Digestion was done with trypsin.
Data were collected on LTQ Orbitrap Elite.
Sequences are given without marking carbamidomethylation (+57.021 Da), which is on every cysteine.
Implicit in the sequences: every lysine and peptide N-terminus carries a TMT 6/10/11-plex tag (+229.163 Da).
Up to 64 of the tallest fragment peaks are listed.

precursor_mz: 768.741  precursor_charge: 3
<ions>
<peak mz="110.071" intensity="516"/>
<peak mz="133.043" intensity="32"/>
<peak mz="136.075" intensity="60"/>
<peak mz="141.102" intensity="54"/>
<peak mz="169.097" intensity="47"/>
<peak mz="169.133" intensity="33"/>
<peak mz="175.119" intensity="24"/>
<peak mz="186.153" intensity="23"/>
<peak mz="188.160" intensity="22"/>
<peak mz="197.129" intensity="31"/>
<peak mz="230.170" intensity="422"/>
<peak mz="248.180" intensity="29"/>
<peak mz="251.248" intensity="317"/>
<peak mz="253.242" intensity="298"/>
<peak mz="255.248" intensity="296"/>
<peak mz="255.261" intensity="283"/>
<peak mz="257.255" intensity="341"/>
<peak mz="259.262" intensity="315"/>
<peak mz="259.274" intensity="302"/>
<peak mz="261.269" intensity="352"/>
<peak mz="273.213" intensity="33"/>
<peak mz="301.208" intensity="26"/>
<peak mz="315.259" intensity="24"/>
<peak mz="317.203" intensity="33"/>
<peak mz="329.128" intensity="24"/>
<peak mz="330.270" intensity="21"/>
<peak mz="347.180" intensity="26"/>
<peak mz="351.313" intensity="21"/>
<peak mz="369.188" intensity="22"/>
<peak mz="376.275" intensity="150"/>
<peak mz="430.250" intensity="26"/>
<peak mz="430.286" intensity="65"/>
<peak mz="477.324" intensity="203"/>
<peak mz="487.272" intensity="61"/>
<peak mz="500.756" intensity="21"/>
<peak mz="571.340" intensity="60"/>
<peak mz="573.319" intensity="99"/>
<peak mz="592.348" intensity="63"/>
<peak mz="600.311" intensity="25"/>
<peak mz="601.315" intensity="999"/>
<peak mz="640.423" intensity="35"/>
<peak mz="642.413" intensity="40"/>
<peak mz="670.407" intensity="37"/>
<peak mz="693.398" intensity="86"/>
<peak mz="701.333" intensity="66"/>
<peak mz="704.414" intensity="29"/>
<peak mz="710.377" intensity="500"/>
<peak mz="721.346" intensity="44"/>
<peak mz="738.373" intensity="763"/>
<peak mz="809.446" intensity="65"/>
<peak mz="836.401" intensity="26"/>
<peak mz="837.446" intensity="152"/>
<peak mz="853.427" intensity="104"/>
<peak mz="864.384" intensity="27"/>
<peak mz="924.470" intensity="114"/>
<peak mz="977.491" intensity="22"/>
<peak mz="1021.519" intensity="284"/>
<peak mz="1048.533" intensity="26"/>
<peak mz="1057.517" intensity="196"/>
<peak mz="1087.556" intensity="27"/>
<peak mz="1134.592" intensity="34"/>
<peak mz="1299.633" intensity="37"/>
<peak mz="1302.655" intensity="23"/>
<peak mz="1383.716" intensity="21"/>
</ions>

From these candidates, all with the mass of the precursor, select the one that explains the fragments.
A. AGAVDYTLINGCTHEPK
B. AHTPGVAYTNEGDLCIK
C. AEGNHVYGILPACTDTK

Final answer: C, AEGNHVYGILPACTDTK.

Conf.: confident
Annotation: 601.315 b4, 738.373 b5, 110.071 immonium H, 710.377 a5, 230.170 tag ion, 1021.519 y7, 477.324 y2, 1057.517 b8, 837.446 b6, 376.275 y1, 924.470 y6, 853.427 y5, 573.319 a4, 693.398 y4, 809.446 a6, 592.348 y3, 487.272 b3, 136.075 immonium Y, 141.102 int PA-CO, 169.097 int PA, 721.346 b5-NH3, 273.213 a1, 133.043 immonium C(cam), 301.208 b1, 836.401 y5-NH3, 430.250 b2, 329.128 int PAC, 500.756 b7++